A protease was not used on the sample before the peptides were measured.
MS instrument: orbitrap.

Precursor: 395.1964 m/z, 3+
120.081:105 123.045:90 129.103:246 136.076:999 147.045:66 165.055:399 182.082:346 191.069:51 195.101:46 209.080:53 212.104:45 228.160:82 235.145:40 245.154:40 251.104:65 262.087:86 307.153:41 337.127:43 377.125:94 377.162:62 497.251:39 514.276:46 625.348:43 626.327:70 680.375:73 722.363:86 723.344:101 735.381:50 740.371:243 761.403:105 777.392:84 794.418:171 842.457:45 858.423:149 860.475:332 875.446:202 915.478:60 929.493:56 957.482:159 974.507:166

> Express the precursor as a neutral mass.
Neutral mass: 1182.567 Da; formula: (m/z − 1.00728) × 3.

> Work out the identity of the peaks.
136.076 imm(Y); 182.082 y1; 212.104 b2; 497.251 b4; 625.348 b5; 626.327 internal PREKD; 722.363 b6-H2O; 723.344 b6-NH3; 740.371 b6

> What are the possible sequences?
NPREKDYVY
Confidence: 99%

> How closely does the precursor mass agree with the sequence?
Calculated m/z 395.1963 implies an error of +0.4 ppm.

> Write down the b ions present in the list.
b2, b4, b5 and b6.

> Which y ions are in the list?
y1.